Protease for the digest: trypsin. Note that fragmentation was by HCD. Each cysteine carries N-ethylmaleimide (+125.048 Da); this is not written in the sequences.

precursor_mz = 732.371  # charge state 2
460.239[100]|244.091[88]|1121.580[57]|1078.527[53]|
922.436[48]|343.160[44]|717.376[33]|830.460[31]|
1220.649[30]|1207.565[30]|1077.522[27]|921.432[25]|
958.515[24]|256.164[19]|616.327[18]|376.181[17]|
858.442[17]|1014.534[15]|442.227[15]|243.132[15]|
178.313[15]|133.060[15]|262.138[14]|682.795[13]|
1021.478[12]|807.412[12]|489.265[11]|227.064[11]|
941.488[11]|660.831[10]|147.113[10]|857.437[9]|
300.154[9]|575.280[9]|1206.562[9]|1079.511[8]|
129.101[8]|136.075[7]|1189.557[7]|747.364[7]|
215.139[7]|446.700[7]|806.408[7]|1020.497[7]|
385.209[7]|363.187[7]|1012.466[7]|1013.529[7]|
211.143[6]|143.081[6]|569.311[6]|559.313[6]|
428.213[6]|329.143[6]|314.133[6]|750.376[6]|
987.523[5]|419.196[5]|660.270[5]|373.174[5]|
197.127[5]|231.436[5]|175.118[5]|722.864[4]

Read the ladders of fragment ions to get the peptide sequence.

The precursor ion (m/z 732.371, charge 2+) has a neutral mass of 1462.727 Da.

Reading the y ions from the C-terminus, with water plus a proton (19.018) as the start:
y1 147.113: +128.095 = K
y2 262.138: +115.025 = D
y3 363.187: +101.049 = T
y4 460.239: +97.052 = P
y5 559.313: +99.074 = V
y6 616.327: +57.014 = G
y7 717.376: +101.049 = T
y8 830.460: +113.084 = L/I
y9 958.515: +128.055 = Q
y10 1121.580: +163.065 = Y
y11 1220.649: +99.069 = V
Taking the last y ion from MH+ leaves 243.09 = tentatively D + Q, or E + N, or G + W, order unknown

b ladder, starting at 1.007 for a proton, read from the N-terminus:
b2 244.091: +243.084 = tentatively D + Q, or E + N, or G + W, order unknown
b3 343.160: +99.069 = V
b 747.364: +404.204 = a stretch that the mass alone does not identify

These singly charged ions give only part of the sequence: (243.084 Da)VYQLTGVPTDK. Read L as L or I.

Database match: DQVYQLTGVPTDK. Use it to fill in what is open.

DQ weighs 243.086, for the gap of 243.084.
Its calculated mass is 1462.730 Da, and the precursor gives 1462.727.

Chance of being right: 0.99
Peaks accounted for:
m/z 147.113: y1
m/z 262.138: y2
m/z 363.187: y3
m/z 460.239: y4
m/z 559.313: y5
m/z 616.327: y6
m/z 717.376: y7
m/z 830.460: y8
m/z 958.515: y9
m/z 1121.580: y10
m/z 1220.649: y11
m/z 244.091: b2
m/z 343.160: b3
m/z 747.364: b6
m/z 129.101: y1-H2O
m/z 442.227: y4-H2O
m/z 300.154: y6-NH3++
m/z 941.488: y9-NH3
m/z 227.064: b2-NH3
m/z 197.127: int(VP)
m/z 215.139: int(LT)
m/z 314.133: int(PTD)
m/z 136.075: immonium Y